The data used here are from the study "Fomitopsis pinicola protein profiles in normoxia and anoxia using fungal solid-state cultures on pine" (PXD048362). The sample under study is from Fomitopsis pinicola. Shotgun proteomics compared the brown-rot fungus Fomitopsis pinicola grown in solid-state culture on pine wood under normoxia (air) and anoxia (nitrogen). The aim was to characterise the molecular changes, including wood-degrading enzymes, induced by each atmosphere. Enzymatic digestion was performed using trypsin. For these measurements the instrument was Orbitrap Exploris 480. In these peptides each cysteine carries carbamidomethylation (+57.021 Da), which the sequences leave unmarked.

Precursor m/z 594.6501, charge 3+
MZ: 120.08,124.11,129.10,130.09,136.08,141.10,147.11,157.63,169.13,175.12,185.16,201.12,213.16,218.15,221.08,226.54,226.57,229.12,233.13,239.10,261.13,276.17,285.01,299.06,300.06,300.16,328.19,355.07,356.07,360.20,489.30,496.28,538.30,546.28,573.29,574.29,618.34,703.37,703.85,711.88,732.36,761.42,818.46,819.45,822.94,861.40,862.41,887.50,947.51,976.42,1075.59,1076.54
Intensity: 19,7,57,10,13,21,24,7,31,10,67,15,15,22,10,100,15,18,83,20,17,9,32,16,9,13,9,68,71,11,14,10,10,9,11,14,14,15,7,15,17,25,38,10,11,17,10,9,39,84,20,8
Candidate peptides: {"M[Oxidation]IVEAFKESLETGLAK": "secure, 99%"}
Chemical formula: C79H132N18O26S
Theoretical neutral mass: 1780.9281 Da
Precursor error: +0.2 ppm
Matched intensity: 37%
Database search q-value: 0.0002
Source protein: Phosphotransferase (FOMPIDRAFT_1023050, S8EAM8)
Protein positions: 59-74
Order taken from the database: M1-I2, E4-F6, S9-L10, T12-L14
Peak labels: {"147.11": "y1", "218.15": "y2", "489.30": "y5", "618.34": "y6", "818.46": "y8", "947.51": "y9", "538.30": "y10 2+", "711.88": "y13 2+", "761.42": "y14 2+", "261.13": "b2", "360.20": "b3", "129.10": "y1-H2O", "130.09": "y1-NH3", "201.12": "y2-NH3", "703.37": "y13-NH3 2+", "496.28": "b5-CH4SO", "574.29": "b10-NH3 2+", "233.13": "a2", "120.08": "immonium F"}
Probable second peptide in the scan: LVDEWNAWR, charge 2, m/z 594.79; its peaks: y1 175.12, b2 213.16, b3 328.19, y4 546.28, y5 732.36, y6 861.40